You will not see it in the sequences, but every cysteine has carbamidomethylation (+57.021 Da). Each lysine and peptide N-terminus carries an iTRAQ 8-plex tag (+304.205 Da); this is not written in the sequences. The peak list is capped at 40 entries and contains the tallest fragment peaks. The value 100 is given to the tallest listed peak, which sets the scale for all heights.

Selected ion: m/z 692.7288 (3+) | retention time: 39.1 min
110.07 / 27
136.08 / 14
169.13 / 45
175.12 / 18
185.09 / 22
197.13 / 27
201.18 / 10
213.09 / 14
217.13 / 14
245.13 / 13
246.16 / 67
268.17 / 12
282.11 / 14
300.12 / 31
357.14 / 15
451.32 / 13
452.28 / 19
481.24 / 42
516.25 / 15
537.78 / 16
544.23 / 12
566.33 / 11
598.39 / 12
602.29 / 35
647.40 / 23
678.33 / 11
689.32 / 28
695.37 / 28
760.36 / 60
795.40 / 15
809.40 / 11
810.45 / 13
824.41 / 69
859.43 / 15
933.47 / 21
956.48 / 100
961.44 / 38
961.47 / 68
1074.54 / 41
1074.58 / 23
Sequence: TLQYLGQGDVVFK 90%
Calculated monoisotopic mass: 2075.1876 Da | Precursor mass error: -11.1 ppm | Matched intensity: 7% | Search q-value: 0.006 | Protein match: Small ribosomal subunit protein mS25 (MRPS25, A0ABI7WR01) | Neutral mass: 2075.165 Da | Order not shown by the fragments: T1-Q3, L5-V11
Matched peaks: 647.40 is b3; 136.08 is Imm-Y; 451.32 is y1; 810.45 is b4; 598.39 is y2

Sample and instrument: Species sampled: Felis catus. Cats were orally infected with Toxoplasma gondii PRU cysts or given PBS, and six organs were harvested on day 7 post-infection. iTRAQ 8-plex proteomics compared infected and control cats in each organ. Sample conditions: time: 7 days post-infection. Protease used: trypsin. Spectra were acquired on TripleTOF 5600.